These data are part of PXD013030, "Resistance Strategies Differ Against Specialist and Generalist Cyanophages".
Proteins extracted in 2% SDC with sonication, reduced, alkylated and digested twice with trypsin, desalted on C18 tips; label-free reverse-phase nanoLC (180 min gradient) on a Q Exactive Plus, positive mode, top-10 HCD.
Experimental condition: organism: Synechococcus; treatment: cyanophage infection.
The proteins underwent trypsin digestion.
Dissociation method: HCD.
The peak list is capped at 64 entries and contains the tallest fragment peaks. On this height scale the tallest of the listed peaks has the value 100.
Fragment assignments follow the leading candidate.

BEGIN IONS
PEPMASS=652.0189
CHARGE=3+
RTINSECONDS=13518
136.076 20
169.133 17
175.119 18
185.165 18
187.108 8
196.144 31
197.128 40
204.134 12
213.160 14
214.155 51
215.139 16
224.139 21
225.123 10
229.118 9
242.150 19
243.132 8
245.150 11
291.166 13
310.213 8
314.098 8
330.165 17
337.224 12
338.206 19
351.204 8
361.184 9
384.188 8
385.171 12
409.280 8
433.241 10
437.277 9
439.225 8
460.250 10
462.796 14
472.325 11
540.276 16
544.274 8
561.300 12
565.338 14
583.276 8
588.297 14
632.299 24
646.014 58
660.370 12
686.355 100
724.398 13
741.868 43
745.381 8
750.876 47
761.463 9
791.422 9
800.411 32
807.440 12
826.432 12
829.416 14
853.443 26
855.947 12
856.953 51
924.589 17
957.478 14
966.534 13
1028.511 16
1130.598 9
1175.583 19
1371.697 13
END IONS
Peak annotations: none made
Sequence: not identified
Neutral mass: 1953.035 Da